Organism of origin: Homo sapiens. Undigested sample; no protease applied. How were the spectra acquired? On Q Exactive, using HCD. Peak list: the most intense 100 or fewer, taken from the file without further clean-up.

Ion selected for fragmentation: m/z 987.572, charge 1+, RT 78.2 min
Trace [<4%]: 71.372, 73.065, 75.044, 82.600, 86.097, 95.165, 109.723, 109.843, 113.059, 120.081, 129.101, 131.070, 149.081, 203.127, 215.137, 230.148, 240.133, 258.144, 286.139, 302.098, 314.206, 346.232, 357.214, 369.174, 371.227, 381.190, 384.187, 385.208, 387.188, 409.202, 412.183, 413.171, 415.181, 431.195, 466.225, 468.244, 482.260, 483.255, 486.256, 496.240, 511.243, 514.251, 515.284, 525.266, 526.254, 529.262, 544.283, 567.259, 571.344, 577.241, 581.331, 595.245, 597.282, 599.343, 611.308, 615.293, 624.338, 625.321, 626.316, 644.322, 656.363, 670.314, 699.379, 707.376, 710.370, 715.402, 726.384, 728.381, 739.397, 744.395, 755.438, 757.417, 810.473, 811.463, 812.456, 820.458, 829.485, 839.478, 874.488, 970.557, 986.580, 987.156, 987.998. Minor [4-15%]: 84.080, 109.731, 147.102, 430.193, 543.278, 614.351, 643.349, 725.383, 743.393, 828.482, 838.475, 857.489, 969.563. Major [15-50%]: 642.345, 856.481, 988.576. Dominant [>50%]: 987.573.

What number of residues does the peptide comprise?
Its length is 9 residues.

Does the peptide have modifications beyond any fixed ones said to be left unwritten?
No, nothing to report.

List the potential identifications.
KEGDIVTLI (confidence 99%)

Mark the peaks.
987.573: parent, 988.576: parent+i, 642.345: b6, 856.481: b8, 743.393: b7, 543.278: b5, 430.193: b4, 857.489: b8+i, 838.475: b8-18, 969.563: parent-18, 614.351: a6, 643.349: b6+i, 84.080: immonium K-17, 828.482: a8, 725.383: b7-18, 412.183: b4-18, 515.284: a5, 385.208: int(GDIV), 744.395: b7+i, 624.338: b6-18, 415.181: int(EGDI), 86.097: immonium L/I, 258.144: b2, 525.266: b5-18, 286.139: int(GDI), 839.478: b8-18+i, 715.402: a7, 544.283: b5+i, 302.098: int(EGD), 829.485: a8+i, 726.384: b7-18+i, 346.232: y3, 625.321: b6-17, 215.137: int(TL), 431.195: b4+i, 230.148: a2, 413.171: b4-17, 314.206: int(IVT), 526.254: b5-17